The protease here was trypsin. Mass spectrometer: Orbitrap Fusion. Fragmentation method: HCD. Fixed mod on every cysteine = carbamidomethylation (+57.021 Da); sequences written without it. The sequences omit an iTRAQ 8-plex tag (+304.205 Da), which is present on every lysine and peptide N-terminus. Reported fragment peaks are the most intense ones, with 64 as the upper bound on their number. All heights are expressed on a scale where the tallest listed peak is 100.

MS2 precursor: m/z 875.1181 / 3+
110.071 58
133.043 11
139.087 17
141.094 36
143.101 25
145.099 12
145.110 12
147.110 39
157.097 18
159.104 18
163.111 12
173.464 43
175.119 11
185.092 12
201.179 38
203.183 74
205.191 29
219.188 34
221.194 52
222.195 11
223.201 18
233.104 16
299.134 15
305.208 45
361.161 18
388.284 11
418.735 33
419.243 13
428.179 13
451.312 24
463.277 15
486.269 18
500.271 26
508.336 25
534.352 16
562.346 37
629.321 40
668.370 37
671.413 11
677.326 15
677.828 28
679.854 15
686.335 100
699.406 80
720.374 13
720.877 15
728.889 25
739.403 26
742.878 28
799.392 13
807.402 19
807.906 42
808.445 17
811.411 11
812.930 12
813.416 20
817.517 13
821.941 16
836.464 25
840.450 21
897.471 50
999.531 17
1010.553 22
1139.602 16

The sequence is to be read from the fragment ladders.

For precursor m/z 875.1181 and charge 3+: neutral mass 2622.332 Da.

y series (read from the C-terminus; start 19.018, water plus a proton):
y1 451.312: +432.294 = K(+304.21)
y2 508.336: +57.024 = G
y3 668.370: +160.034 = C(+57.02)
y4 739.403: +71.033 = A
y5 840.450: +101.047 = T
y6 897.471: +57.021 = G
y7 1010.553: +113.082 = L/I
y8 1139.602: +129.049 = E
Whole peptide (MH+) minus the last y ion: 1483.74 = an unread stretch

The b-ion series, read from the N-terminus, with a start of 1.007 (one proton):
b2 463.277: +462.270 = tentatively A + S, or G + T, after taking off the terminal +304.21, order unknown
b3 562.346: +99.069 = V
b4 699.406: +137.060 = H
b5 836.464: +137.058 = H
b6 999.531: +163.067 = Y

The complement of y 1139.602 lies 485.21 from b 999.531: an unread stretch

Together the steps give [462.270]VHHY[485.21]ELGTACGK, with each open stretch written as its mass. Leu and Ile weigh the same, so both are written L.

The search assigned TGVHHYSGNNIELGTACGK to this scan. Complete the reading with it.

The gap of 462.270 is (itraq8)-TG, calculated 462.275.
The gap of 485.21 is SGNNI, calculated 485.223.
The whole peptide comes to 2622.343 Da, against 2622.332 measured.

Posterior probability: 99%
Fragment assignments: 451.312 (y1); 508.336 (y2); 668.370 (y3); 739.403 (y4); 840.450 (y5); 897.471 (y6); 1010.553 (y7); 1139.602 (y8); 463.277 (b2); 562.346 (b3); 699.406 (b4); 836.464 (b5); 418.735 (b5(2+)); 999.531 (b6); 500.271 (b6(2+)); 629.321 (b9(2+)); 686.335 (b10(2+)); 742.878 (b11(2+)); 807.402 (b12(2+)); 677.326 (b10-H2O(2+)); 677.828 (b10-NH3(2+)); 534.352 (a3); 671.413 (a4); 157.097 (int GV); 110.071 (H immonium); 133.043 (C(cam) immonium)